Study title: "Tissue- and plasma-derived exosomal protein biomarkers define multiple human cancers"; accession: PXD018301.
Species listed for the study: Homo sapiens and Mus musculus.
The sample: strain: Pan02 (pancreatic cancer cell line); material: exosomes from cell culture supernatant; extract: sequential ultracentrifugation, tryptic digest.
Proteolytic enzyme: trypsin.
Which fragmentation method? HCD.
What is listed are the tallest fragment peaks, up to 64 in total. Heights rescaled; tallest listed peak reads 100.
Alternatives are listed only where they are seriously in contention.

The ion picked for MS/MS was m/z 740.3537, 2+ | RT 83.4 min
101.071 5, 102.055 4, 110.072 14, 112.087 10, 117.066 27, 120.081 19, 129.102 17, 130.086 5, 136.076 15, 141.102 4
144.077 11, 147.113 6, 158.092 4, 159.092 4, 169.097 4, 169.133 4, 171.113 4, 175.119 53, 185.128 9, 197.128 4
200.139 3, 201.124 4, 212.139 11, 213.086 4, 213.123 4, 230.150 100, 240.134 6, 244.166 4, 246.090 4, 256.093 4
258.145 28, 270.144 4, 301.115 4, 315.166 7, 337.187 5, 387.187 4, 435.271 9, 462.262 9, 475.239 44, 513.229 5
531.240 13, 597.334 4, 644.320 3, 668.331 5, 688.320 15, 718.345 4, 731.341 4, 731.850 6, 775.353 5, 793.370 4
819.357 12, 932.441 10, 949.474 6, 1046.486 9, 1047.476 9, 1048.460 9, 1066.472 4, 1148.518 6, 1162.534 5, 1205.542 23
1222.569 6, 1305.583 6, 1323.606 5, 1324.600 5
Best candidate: (cam)-SLGTDLMNEMRR
Est. probability: 90%
Mods: carbamidomethylation on the N-terminus | Monoisotopic mass: 1478.6970 Da | Cleavages seen: 8 of 11 | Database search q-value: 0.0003 | Order not fixed by the main ion series: T4-D5, N8-E9, M10-R11
Fragment matches: y1 at 175.119, y3 at 462.262, y7 at 949.474, y7++ at 475.239, y10 at 1222.569, y11++ at 668.331, b2 at 258.145, b3 at 315.166, b5 at 531.240, b6 at 644.320, b7 at 775.353, b11 at 1305.583, y1-NH3 at 158.092, y5-NH3 at 688.320, y6-NH3 at 819.357, y7-NH3 at 932.441, y8-H2O at 1046.486, y8-NH3 at 1047.476, y9-NH3 at 1148.518, y10-NH3 at 1205.542, b2-H2O at 240.134, b5-H2O at 513.229, a1 at 117.066, a2 at 230.150, parent-H2O++ at 731.341, parent-NH3++ at 731.850, LG internal at 171.113, MN internal at 246.090, LGTD internal at 387.187, imm. E at 102.055, imm. R-NH3 at 112.087